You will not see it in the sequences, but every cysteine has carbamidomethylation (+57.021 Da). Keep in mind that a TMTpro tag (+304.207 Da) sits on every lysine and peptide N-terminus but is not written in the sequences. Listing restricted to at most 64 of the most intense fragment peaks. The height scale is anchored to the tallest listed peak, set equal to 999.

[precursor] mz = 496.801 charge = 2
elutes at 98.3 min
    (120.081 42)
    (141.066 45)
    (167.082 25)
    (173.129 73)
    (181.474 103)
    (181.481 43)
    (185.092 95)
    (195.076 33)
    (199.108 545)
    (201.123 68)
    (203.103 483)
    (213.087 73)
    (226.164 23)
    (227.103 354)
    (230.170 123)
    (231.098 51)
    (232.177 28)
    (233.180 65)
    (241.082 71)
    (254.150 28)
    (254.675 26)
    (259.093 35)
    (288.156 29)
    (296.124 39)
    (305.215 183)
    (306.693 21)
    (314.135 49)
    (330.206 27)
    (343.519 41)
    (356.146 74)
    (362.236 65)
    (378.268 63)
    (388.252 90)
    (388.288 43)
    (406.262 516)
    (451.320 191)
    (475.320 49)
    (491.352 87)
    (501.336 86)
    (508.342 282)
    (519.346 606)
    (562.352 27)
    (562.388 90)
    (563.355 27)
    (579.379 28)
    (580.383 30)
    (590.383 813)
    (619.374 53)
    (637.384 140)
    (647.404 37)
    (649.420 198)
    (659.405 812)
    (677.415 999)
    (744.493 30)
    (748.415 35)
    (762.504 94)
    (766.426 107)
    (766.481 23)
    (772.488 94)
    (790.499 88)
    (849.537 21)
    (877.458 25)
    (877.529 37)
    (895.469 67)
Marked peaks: 203.103 is y2 | 590.383 is b3 | 677.415 is b4 | 790.499 is b5 | 877.529 is b6 | 185.092 is y2-H2O | 659.405 is b4-H2O | 772.488 is b5-H2O | 562.388 is a3 | 649.420 is a4 | 762.504 is a5 | 849.537 is a6 | 288.156 is internal SLS | 305.215 is tag ion
Top candidate: AITSLSP
Conf.: 0.55
Other candidates: AITLSSP, probability 0.05; AITISSP, probability 0.05; ALTLSSP, probability 0.05

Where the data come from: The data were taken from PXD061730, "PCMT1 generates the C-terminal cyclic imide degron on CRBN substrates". The study covers Homo sapiens and Mus musculus. Recorded for this sample: run type: fraction series; material: hippocampus; tmt channels: wild type and Crbn knockout mice (4 each); fraction: 10. Enzyme used for proteolysis: trypsin. Acquired on Orbitrap Eclipse with HCD.